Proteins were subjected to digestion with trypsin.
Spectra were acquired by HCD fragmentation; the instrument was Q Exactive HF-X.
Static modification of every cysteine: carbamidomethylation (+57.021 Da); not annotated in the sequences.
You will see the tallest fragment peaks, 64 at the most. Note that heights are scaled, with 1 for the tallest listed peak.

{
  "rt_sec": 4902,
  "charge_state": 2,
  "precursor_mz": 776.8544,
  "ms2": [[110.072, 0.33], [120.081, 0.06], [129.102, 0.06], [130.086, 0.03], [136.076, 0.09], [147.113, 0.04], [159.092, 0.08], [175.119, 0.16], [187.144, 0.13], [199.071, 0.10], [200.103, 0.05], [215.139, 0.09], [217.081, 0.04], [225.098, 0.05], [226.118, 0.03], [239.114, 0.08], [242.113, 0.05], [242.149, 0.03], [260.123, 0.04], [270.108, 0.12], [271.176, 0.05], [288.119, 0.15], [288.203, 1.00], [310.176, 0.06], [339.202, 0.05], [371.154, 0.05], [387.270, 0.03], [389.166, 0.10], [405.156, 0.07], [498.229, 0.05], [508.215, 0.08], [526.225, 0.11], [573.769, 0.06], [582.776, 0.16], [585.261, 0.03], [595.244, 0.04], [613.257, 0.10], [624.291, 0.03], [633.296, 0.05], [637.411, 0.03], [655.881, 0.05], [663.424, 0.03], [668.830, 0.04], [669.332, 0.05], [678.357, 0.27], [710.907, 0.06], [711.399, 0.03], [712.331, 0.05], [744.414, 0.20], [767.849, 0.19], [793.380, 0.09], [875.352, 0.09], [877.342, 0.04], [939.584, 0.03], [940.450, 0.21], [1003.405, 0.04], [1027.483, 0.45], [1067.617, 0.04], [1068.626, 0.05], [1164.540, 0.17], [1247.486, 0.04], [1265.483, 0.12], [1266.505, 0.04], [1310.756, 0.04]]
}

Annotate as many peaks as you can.
y1 +R = 175.119; y2 +L = 288.203; y6 = 678.357; y7 +D = 793.380; y8 +F = 940.450; y9 +S = 1027.483; y10 +H = 1164.540; y10++ = 582.776; y11++ +T = 633.296; y13++ +SA = 712.331; b2 +(+42.01)-SS = 217.081; b3 +A = 288.119; b4 +T = 389.166; b5 +H = 526.225; b6 +S = 613.257; b8 +FD = 875.352; b10 +GA = 1003.405; y2-NH3 = 271.176; y10-H2O++ = 573.769; y11-H2O++ = 624.291; b2-H2O = 199.071; b3-H2O = 270.108; b4-H2O = 371.154; b5-H2O = 508.215; b6-H2O = 595.244; b12-H2O = 1247.486; a3 = 260.123; a5 = 498.229; a6 = 585.261; p-H2O++ = 767.849; internal-HS = 225.098; internal-TH = 239.114; Imm-H = 110.072; Imm-F = 120.081

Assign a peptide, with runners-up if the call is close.
(+42.01)-SSATHSFDGAFDLR
Assignment confidence: confident

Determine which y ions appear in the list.
y1, y2, y6, y7, y8, y9, y10, y11 and y13.

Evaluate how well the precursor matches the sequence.
-0.7 ppm, based on a calculated m/z of 776.8550.

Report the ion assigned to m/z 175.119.
The peak at m/z 175.119 comes from y1, that is, the last residue (R), charge 1+.

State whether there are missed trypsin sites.
No missed sites.